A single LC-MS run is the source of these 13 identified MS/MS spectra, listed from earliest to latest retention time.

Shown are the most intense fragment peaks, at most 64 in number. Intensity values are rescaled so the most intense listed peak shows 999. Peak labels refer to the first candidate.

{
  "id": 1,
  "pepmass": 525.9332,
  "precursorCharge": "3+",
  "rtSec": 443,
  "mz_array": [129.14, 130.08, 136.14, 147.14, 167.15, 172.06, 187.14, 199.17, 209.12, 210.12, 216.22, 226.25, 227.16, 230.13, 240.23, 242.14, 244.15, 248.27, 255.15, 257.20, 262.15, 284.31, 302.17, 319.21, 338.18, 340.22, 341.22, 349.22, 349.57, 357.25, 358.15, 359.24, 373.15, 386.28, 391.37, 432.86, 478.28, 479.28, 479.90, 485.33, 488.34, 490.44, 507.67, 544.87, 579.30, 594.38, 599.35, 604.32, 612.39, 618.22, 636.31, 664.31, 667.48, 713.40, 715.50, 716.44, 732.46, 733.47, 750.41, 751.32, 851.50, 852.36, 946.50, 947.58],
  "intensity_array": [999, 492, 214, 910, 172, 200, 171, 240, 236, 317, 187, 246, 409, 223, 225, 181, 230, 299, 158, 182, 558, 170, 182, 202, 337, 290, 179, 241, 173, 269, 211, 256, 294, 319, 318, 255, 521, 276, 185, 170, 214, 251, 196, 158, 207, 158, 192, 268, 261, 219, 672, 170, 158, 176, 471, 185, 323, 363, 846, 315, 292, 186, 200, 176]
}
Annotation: 147.14 is y1 +K | 262.15 is y2 +D | 391.37 is y3 +E | 478.28 is y4 +S | 579.30 is y5 +T | 636.31 is y6 +G | 750.41 is y7 +N | 851.50 is y8 +T | 257.20 is b2 +KK | 386.28 is b3 +E | 612.39 is b5 +PE | 715.50 is b13^2 | 244.15 is y2-H2O | 240.23 is b2-NH3 | 594.38 is b5-H2O | 490.44 is b9-H2O^2 | 129.14 is y1-H2O or b2^2 | 751.32 is y7 isotope | 852.36 is y8 isotope
Best match: KKEPELTNGTSEDK, 99%
Formula: C65H110N18O27
Taxon: Apis mellifera

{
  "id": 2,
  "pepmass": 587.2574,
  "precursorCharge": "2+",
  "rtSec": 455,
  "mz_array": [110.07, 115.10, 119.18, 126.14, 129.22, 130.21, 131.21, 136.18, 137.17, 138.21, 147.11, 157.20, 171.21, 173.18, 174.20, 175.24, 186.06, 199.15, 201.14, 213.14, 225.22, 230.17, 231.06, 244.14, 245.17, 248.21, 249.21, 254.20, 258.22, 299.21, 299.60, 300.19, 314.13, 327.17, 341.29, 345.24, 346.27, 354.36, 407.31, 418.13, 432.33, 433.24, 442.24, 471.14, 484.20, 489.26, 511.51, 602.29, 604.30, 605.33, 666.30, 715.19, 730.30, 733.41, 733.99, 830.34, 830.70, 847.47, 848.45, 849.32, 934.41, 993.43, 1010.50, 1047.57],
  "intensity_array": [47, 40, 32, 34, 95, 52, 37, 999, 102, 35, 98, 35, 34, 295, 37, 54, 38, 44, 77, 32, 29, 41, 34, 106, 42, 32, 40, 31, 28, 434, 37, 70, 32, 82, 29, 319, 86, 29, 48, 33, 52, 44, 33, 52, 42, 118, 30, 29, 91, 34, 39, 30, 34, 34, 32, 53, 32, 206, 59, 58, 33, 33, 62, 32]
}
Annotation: 147.11 is y1 +K | 248.21 is y2 +T | 345.24 is y3 +P | 432.33 is y4 +S | 489.26 is y5 +G | 604.30 is y6 +D | 733.41 is y7 +E | 847.47 is y8 +N | 327.17 is b2 +YY | 129.22 is y1-H2O | 230.17 is y2-H2O | 830.34 is y8-NH3 | 993.43 is y9-NH3 | 299.21 is a2 | 605.33 is y6 isotope | 848.45 is y8 isotope
Best match: YYNEDGSPTK, 99%
Formula: C51H72N12O20
Taxon: Apis mellifera

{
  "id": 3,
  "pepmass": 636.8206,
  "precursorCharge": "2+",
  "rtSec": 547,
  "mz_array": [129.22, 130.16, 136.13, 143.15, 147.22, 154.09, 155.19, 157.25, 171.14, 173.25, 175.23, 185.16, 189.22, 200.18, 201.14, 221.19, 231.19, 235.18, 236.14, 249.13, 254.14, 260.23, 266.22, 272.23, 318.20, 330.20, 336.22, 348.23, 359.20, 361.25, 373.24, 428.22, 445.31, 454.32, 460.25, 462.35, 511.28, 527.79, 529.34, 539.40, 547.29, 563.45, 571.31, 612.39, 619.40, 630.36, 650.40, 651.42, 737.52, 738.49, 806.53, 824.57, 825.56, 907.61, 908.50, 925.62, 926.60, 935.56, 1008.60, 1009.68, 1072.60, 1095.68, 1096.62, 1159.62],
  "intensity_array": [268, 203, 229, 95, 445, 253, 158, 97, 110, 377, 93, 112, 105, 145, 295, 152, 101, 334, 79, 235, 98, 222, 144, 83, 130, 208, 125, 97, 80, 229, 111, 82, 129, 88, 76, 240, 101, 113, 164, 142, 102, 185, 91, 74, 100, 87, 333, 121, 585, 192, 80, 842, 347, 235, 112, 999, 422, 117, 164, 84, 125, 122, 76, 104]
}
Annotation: 147.22 is y1 +K | 260.23 is y2 +I | 361.25 is y3 +T | 462.35 is y4 +T | 563.45 is y5 +T | 650.40 is y6 +S | 737.52 is y7 +S | 824.57 is y8 +S | 925.62 is y9 +T | 1072.60 is y10 +M[Oxidation] | 1159.62 is y11 +S | 201.14 is b2 +LS | 348.23 is b3 +M[Oxidation] | 129.22 is y1-H2O | 445.31 is y4-NH3 | 806.53 is y8-H2O | 330.20 is b3-H2O | 173.25 is a2 | 651.42 is y6 isotope | 738.49 is y7 isotope | 825.56 is y8 isotope | 926.60 is y9 isotope
Best match: LSM[Oxidation]TSSSTTTIK, 99%
Formula: C51H93N13O22S
Taxon: Apis mellifera

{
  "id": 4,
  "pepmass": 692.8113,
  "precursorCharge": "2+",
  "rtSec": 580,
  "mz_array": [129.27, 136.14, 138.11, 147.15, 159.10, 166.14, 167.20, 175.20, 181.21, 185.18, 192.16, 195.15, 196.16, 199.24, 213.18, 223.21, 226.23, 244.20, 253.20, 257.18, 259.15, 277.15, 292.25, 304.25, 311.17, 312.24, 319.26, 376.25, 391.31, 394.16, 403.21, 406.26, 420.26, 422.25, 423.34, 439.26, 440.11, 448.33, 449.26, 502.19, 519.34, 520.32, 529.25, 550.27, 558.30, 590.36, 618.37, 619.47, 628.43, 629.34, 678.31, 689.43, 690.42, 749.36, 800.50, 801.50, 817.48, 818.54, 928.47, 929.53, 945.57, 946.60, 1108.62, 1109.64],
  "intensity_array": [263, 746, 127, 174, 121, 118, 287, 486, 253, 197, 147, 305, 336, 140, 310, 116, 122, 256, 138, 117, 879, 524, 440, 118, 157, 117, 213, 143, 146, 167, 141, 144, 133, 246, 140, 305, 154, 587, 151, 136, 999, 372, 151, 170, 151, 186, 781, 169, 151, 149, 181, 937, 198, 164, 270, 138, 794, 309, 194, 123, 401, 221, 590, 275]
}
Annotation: 175.20 is y1 +R | 304.25 is y2 +E | 391.31 is y3 +S | 448.33 is y4 +G | 519.34 is y5 +A | 618.37 is y6 +V | 689.43 is y7 +A | 817.48 is y8 +Q | 945.57 is y9 +Q | 1108.62 is y10 +Y | 628.43 is y11^2 +M[Oxidation] | 277.15 is b2 +EM[Oxidation] | 800.50 is y8-NH3 | 259.15 is b2-H2O | 422.25 is b3-H2O | 550.27 is b4-H2O | 678.31 is b5-H2O | 749.36 is b6-H2O | 136.14 is imm Y | 449.26 is y4 isotope | 520.32 is y5 isotope | 619.47 is y6 isotope | 690.42 is y7 isotope | 801.50 is y8-NH3 isotope | 818.54 is y8 isotope | 946.60 is y9 isotope | 1109.64 is y10 isotope
Best match: EM[Oxidation]YQQAVAGSER, 99%
Formula: C56H89N17O22S
Taxon: Apis mellifera

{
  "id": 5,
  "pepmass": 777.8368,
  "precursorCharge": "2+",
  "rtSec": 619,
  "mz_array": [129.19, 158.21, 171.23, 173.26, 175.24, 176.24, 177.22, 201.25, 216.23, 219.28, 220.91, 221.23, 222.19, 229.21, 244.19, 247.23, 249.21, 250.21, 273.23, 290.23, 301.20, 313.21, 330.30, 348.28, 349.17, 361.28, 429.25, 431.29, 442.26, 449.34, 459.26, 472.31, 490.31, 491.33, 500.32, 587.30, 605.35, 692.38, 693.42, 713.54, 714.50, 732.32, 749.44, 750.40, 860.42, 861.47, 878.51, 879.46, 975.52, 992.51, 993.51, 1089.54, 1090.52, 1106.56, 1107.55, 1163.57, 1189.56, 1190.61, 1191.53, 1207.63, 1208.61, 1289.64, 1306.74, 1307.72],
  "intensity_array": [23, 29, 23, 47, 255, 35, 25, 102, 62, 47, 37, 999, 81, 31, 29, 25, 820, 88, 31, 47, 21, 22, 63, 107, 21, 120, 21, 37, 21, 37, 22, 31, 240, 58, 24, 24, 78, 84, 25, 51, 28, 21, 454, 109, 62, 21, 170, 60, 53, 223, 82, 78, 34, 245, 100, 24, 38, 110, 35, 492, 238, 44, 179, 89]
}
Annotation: 175.24 is y1 +R | 290.23 is y2 +D | 361.28 is y3 +A | 490.31 is y4 +E | 605.35 is y5 +D | 692.38 is y6 +S | 749.44 is y7 +G | 878.51 is y8 +E | 992.51 is y9 +N | 1106.56 is y10 +N | 1207.63 is y11 +T | 1306.74 is y12 +V | 249.21 is b2 +TF | 348.28 is b3 +V | 449.34 is b4 +T | 158.21 is y1-NH3 | 273.23 is y2-NH3 | 472.31 is y4-H2O | 587.30 is y5-H2O | 732.32 is y7-NH3 | 860.42 is y8-H2O | 975.52 is y9-NH3 | 1089.54 is y10-NH3 | 1189.56 is y11-H2O | 1190.61 is y11-NH3 | 1289.64 is y12-NH3 | 330.30 is b3-H2O | 431.29 is b4-H2O | 221.23 is a2 | 491.33 is y4 isotope | 693.42 is y6 isotope | 750.40 is y7 isotope | 879.46 is y8 isotope | 993.51 is y9 isotope | 1090.52 is y10-NH3 isotope | 1107.55 is y10 isotope | 1191.53 is y11-NH3 isotope | 1208.61 is y11 isotope | 1307.72 is y12 isotope
Best match: TFVTNNEGSDEADR, 99%
Formula: C62H95N19O28
Taxon: Apis mellifera

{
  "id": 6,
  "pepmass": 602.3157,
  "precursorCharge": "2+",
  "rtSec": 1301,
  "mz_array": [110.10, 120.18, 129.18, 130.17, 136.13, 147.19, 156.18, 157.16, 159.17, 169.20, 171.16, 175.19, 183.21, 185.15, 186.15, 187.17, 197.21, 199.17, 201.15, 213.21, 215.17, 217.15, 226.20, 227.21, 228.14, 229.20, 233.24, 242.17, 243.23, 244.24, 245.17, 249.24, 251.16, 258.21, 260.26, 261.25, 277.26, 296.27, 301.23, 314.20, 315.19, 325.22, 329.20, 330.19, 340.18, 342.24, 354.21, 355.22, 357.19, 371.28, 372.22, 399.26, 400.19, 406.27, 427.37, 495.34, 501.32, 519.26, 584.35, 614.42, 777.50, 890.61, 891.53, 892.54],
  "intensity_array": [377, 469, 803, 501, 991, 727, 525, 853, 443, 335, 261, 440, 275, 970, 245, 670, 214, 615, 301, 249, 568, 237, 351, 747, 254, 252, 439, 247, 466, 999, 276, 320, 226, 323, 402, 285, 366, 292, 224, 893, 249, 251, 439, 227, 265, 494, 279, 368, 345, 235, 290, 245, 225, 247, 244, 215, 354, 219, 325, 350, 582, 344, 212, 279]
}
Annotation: 147.19 is y1 +K | 244.24 is y2 +P | 372.22 is y3 +Q | 501.32 is y4 +E | 614.42 is y5 +I | 777.50 is y6 +Y | 890.61 is y7 +L | 185.15 is b2 +SP | 314.20 is b3 +E | 427.37 is b4 +L | 129.18 is y1-H2O | 226.20 is y2-H2O | 354.21 is y3-H2O | 296.27 is b3-H2O | 157.16 is a2 | 399.26 is a4 | 136.13 is imm Y | 891.53 is y7 isotope
Best match: SPELYIEQPK, 99%
Formula: C55H86N12O18
Taxon: Apis mellifera

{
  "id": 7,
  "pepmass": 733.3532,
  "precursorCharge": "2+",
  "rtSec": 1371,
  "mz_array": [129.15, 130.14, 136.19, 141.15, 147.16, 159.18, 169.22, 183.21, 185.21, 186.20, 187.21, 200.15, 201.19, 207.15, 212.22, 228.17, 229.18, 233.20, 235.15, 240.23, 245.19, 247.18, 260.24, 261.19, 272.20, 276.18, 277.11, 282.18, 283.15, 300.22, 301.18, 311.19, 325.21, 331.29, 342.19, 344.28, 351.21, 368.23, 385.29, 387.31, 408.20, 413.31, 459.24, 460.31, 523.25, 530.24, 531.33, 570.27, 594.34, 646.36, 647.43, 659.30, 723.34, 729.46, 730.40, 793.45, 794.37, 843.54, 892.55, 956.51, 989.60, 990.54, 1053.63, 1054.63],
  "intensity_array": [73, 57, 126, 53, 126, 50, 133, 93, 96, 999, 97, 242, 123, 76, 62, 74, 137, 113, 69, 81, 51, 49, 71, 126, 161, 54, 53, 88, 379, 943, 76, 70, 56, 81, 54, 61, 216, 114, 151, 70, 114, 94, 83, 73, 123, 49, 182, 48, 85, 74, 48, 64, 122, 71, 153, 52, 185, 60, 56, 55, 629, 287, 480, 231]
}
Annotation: 147.16 is y1 +K | 260.24 is y2 +L | 331.29 is y3 +A | 460.31 is y4 +E | 531.33 is y5 +A | 646.36 is y6 +D | 793.45 is y7 +M[Oxidation] | 956.51 is y8 +Y | 1053.63 is y9 +P | 186.20 is b2 +AN | 300.22 is b3 +N | 413.31 is b4 +I | 129.15 is y1-H2O | 169.22 is b2-NH3 | 282.18 is b3-H2O | 283.15 is b3-NH3 | 272.20 is a3 | 385.29 is a4 | 136.19 is imm Y | 1054.63 is y9 isotope
Best match: ANNIPYM[Oxidation]DAEALK, 99%
Formula: C63H100N16O22S
Taxon: Apis mellifera

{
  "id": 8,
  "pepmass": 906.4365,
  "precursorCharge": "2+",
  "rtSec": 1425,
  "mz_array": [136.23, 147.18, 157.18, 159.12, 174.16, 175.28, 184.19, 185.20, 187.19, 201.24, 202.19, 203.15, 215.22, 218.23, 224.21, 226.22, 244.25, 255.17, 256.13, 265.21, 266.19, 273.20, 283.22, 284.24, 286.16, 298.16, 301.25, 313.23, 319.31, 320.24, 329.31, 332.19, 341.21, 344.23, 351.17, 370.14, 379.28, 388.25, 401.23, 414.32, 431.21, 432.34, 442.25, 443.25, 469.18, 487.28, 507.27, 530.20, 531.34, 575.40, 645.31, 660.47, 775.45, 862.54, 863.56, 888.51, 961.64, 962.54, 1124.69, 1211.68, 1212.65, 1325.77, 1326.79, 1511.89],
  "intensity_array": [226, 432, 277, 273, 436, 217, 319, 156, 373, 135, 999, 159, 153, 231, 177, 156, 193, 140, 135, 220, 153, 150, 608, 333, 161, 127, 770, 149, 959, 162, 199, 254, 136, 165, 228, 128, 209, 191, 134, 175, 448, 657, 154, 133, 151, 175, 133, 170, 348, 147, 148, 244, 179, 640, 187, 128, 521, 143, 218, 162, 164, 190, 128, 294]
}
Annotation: 147.18 is y1 +K | 218.23 is y2 +A | 319.31 is y3 +T | 432.34 is y4 +I | 531.34 is y5 +V | 660.47 is y6 +E | 775.45 is y7 +D | 862.54 is y8 +S | 961.64 is y9 +V | 1124.69 is y10 +Y | 1211.68 is y11 +S | 1325.77 is y12 +N | 1511.89 is y14 +GE | 202.19 is b2 +NS | 301.25 is b3 +V | 487.28 is b5 +GE | 201.24 is y2-NH3 | 414.32 is y4-H2O | 184.19 is b2-H2O | 283.22 is b3-H2O | 341.21 is b4-NH3 | 174.16 is a2 | 273.20 is a3 | 136.23 is imm Y | 863.56 is y8 isotope | 962.54 is y9 isotope | 1326.79 is y12 isotope
Best match: NSVGENSYVSDEVITAK, 99%
Formula: C76H122N20O31
Taxon: Apis mellifera

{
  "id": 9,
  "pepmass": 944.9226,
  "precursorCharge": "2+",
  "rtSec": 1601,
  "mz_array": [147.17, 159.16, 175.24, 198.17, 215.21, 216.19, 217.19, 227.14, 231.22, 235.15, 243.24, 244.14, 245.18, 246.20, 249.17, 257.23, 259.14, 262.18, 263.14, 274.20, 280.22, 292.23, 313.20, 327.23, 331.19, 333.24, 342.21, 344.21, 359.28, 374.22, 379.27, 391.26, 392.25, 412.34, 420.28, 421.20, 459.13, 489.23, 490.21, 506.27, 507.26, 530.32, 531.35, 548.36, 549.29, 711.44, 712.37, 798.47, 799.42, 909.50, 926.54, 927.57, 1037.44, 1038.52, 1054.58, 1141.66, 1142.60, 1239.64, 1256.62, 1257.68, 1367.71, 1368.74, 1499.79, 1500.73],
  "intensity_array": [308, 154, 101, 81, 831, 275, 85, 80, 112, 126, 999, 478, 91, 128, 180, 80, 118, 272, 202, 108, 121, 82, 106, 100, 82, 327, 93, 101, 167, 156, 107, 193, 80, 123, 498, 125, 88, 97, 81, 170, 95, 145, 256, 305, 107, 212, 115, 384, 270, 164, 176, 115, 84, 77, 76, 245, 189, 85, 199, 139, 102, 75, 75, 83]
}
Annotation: 147.17 is y1 +K | 333.24 is y2 +W | 420.28 is y3 +S | 548.36 is y4 +Q | 711.44 is y5 +Y | 798.47 is y6 +S | 926.54 is y7 +Q | 1054.58 is y8 +Q | 1141.66 is y9 +S | 1256.62 is y10 +D | 1499.79 is y12 +DQ | 243.24 is b2 +IE | 530.32 is y4-H2O | 531.35 is y4-NH3 | 909.50 is y7-NH3 | 1239.64 is y10-NH3 | 1367.71 is y11-NH3 | 215.21 is a2 | 159.16 is imm W | 421.20 is y3 isotope | 549.29 is y4 isotope | 712.37 is y5 isotope | 927.57 is y7 isotope | 1142.60 is y9 isotope | 1257.68 is y10 isotope | 1368.74 is y11-NH3 isotope | 1500.73 is y12 isotope
Best match: IEFDQDSQQSYQSWK, 99%
Formula: C83H117N21O30

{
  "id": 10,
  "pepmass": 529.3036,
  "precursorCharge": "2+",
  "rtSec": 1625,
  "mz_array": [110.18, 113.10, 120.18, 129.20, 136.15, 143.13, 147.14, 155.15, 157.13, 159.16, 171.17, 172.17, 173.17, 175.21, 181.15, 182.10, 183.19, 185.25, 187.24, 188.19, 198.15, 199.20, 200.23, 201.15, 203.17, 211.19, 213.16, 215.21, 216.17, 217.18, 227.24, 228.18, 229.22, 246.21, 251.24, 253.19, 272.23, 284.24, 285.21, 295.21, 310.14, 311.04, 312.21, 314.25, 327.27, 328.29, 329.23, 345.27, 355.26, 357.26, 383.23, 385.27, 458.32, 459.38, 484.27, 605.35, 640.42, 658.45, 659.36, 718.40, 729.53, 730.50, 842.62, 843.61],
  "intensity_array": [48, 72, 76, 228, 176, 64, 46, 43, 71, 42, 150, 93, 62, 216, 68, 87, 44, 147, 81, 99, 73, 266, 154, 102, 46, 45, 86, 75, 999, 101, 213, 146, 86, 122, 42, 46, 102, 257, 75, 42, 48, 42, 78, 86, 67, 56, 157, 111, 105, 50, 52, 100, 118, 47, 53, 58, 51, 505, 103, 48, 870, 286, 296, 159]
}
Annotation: 175.21 is y1 +R | 246.21 is y2 +A | 345.27 is y3 +V | 458.32 is y4 +L | 658.45 is y6 +EA | 729.53 is y7 +A | 842.62 is y8 +I | 216.17 is b2 +TN | 329.23 is b3 +I | 157.13 is y1-H2O | 327.27 is y3-H2O | 640.42 is y6-H2O | 198.15 is b2-H2O | 199.20 is b2-NH3 | 312.21 is b3-NH3 | 383.23 is b4-NH3 | 188.19 is a2 | 459.38 is y4 isotope | 659.36 is y6 isotope | 730.50 is y7 isotope | 843.61 is y8 isotope
Best match: TNIAEALVAR, 99%
Formula: C45H80N14O15
Taxon: Apis mellifera

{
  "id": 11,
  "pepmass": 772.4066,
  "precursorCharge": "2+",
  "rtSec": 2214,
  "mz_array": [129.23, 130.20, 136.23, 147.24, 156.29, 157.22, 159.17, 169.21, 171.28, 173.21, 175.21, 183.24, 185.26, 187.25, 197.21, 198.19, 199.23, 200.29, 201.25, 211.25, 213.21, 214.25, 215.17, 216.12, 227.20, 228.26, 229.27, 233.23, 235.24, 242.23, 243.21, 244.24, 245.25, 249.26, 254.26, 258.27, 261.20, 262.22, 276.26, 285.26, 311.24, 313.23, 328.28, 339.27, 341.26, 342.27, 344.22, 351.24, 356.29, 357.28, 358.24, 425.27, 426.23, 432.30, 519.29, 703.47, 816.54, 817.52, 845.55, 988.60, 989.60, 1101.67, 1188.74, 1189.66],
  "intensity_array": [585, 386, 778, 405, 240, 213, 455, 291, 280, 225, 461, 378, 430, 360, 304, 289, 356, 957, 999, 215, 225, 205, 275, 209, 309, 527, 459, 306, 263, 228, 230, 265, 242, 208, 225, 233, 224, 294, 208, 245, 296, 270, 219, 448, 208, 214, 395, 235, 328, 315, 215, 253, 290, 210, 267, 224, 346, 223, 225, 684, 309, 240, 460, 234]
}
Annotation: 175.21 is y1 +R | 703.47 is y6 | 816.54 is y7 +L | 988.60 is y9 +GD | 1101.67 is y10 +I | 1188.74 is y11 +S | 228.26 is b2 +NI | 356.29 is b3 +Q | 211.25 is b2-NH3 | 339.27 is b3-NH3 | 425.27 is b4-H2O | 426.23 is b4-NH3 | 200.29 is a2 | 328.28 is a3 | 817.52 is y7 isotope | 989.60 is y9 isotope | 1189.66 is y11 isotope
Best match: NIQSIGDLAQLSER, 99%
Formula: C64H110N20O24
Taxon: Apis mellifera

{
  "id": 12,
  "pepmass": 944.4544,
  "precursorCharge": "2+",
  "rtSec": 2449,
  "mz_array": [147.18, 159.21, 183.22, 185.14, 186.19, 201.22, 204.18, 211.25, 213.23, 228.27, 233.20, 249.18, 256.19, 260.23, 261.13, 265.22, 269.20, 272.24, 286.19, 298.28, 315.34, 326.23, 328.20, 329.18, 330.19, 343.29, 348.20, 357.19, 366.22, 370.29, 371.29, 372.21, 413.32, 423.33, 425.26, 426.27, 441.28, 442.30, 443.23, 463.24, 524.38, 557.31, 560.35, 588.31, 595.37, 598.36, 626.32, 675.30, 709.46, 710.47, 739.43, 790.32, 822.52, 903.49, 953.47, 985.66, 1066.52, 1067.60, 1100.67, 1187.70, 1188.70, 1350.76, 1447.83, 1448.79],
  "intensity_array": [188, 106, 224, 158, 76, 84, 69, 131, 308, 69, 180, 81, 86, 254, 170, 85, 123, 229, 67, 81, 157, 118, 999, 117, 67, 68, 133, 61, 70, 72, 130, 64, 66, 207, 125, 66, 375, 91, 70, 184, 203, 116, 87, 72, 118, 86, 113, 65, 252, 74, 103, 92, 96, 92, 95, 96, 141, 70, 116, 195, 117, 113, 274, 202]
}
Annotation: 147.18 is y1 +K | 260.23 is y2 +I | 423.33 is y3 +Y | 524.38 is y4 +T | 595.37 is y5 +A | 709.46 is y6 +N | 822.52 is y7 +I | 985.66 is y8 +Y | 1100.67 is y9 +D | 1187.70 is y10 +S | 1350.76 is y11 +Y | 1447.83 is y12 +P | 211.25 is b2 +LP | 326.23 is b3 +D | 441.28 is b4 +D | 903.49 is b8 | 1066.52 is b9 +Y | 183.22 is a2 | 298.28 is a3 | 413.32 is a4 | 442.30 is b4 isotope | 710.47 is y6 isotope | 1067.60 is b9 isotope | 1188.70 is y10 isotope | 1448.79 is y12 isotope
Best match: LPDDPYSDYINATYIK, 99%
Formula: C87H126N18O29
Taxon: Apis mellifera

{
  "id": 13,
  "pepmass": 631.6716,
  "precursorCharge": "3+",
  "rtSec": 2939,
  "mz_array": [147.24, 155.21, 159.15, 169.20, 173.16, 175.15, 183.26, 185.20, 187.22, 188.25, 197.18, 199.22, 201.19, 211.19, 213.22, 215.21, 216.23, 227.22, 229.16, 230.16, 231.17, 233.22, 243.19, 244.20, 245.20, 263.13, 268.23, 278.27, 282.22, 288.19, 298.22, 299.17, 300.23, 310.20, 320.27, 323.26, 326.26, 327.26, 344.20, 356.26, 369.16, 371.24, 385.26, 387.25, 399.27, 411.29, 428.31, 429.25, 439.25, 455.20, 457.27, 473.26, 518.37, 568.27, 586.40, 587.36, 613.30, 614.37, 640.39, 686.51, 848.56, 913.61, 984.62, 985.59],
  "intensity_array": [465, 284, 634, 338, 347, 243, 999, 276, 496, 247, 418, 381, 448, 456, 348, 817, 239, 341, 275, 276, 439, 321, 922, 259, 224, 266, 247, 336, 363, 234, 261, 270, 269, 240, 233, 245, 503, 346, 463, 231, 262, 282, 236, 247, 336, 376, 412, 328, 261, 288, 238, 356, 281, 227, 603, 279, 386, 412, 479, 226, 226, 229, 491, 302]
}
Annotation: 147.24 is y1 +K | 310.20 is y2 +Y | 411.29 is y3 +T | 640.39 is y5 +TQ | 984.62 is y8 +GTW | 243.19 is b2 +IE | 356.26 is b3 +I | 457.27 is b4 +T | 586.40 is b5 +E | 439.25 is b4-H2O | 568.27 is b5-H2O | 215.21 is a2 | 159.15 is imm W | 587.36 is b5 isotope | 985.59 is y8 isotope
Best match: IEITELPIGTWTQTYK, 99%
Formula: C88H137N19O27
Taxon: Apis mellifera

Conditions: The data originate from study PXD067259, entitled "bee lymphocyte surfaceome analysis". The sample was prepared from Apis mellifera. Experimental condition: material: hemocytes; extract: cell-surface tryptic shaving peptides. The digesting enzyme was trypsin. Fragment spectra were generated by HCD and measured on Orbitrap Exploris 240. Low-resolution MS/MS; allow 0.5 m/z on fragment masses.